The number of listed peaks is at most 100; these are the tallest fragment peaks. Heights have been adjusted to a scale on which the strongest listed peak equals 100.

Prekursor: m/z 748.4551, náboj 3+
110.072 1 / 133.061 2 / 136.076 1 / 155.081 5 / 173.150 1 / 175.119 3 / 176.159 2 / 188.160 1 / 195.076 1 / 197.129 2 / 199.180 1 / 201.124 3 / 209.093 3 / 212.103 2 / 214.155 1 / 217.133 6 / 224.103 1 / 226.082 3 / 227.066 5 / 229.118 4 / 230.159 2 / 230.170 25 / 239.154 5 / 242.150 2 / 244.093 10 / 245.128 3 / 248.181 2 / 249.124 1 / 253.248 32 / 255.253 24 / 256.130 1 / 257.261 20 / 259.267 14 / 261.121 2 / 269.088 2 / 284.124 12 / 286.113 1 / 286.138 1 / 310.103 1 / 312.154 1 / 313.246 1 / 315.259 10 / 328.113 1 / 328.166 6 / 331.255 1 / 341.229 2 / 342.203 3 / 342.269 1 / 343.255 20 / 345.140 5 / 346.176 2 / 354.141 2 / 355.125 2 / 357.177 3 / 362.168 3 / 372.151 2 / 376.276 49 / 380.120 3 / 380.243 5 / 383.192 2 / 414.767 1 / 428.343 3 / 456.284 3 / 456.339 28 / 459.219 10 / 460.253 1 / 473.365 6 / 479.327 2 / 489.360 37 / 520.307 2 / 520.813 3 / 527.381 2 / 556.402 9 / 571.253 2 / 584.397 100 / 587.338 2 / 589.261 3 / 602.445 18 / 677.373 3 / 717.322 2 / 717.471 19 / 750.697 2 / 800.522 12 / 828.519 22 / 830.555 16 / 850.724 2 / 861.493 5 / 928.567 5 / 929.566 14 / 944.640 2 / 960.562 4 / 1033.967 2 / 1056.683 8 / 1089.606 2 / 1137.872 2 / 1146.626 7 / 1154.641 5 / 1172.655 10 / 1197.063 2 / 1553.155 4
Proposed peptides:
- [+229.1629]-ILQPFTQDQLLDLLK[+229.1629] 0.99
Modified residues: a TMT 6/10/11-plex tag on the N-terminus and a TMT 6/10/11-plex tag on K15
Calculated monoisotopic mass: 2242.3343 Da
Precursor mass error: +4.1 ppm
Matched intensity: 63%
Protein match: UBP1-associated protein 2C (KIW84_073082, A0A9D4ZWU4)
Taxon: Pisum sativum
Precursor neutral mass: 2242.343 Da
Assignments: 201.124 -> int(LD-CO), 214.155 -> int(LQ-CO), 217.133 -> int(PF-CO), 229.118 -> int(LD), 230.170 -> cleaved tag, 242.150 -> int(LQ), 244.093 -> int(QD), 245.128 -> int(PF), 249.124 -> int(FT), 315.259 -> a1, 328.166 -> int(PFT-H2O), 342.203 -> int(LLD), 343.255 -> b1, 345.140 -> int(TQD), 346.176 -> int(PFT), 357.177 -> int(DQL), 372.151 -> int(QDQ), 376.276 -> y1, 428.343 -> a2, 456.339 -> b2, 489.360 -> y2, 556.402 -> a3, 584.397 -> b3, 589.261 -> int(PFTQD), 602.445 -> y3, 717.322 -> int(PFTQDQ), 717.471 -> y4, 800.522 -> a5, 828.519 -> b5, 830.555 -> y5, 929.566 -> b6, 1154.641 -> b8-H2O, 1172.655 -> b8

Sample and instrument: Taxonomy: Lathyrus oleraceus subsp. oleraceus. Experimental condition: material: seed protein isolate. The protein sample was treated with trypsin for digestion. Data were collected on Q Exactive.